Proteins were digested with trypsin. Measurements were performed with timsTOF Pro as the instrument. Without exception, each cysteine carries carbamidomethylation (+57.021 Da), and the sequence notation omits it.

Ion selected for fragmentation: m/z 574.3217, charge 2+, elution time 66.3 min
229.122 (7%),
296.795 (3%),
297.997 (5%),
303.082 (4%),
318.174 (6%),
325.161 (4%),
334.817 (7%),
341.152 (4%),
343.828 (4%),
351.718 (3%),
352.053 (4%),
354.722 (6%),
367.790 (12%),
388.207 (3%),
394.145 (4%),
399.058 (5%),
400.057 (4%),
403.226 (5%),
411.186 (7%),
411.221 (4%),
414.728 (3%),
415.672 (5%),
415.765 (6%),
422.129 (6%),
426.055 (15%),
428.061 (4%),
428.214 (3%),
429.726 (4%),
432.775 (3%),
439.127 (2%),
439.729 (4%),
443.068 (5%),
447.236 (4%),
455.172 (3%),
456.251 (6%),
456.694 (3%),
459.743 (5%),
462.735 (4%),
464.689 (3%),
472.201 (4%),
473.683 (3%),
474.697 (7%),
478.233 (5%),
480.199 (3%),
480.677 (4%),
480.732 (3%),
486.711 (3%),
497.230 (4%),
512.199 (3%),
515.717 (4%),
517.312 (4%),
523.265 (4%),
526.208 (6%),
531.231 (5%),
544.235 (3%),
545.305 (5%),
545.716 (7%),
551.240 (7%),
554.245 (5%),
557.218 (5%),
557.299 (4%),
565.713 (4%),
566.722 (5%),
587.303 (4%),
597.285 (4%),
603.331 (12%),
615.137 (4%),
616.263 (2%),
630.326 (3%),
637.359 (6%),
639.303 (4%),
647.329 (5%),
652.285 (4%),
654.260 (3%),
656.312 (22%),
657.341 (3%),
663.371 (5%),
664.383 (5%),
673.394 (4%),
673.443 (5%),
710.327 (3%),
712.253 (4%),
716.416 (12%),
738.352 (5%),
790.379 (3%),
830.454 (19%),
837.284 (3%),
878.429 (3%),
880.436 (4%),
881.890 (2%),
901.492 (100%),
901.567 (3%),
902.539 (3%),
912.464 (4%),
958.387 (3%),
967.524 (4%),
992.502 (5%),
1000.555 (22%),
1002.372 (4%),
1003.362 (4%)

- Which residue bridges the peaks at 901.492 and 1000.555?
  Subtraction gives 99.063, which matches the residue mass of valine (V) (99.068).

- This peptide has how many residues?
  The peptide is 10 residues long.

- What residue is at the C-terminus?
  Lysine (K)

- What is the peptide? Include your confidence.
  {"FVANIEDIVK": "99%"}

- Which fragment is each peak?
  y5+ (603.331) | y6+ +I (716.416) | y7+ +N (830.454) | y8+ +A (901.492) | y9+ +V (1000.555) | b5+ (545.305) | a5+ (517.312) | internal-ANIE (428.214) | internal-NIED (472.201)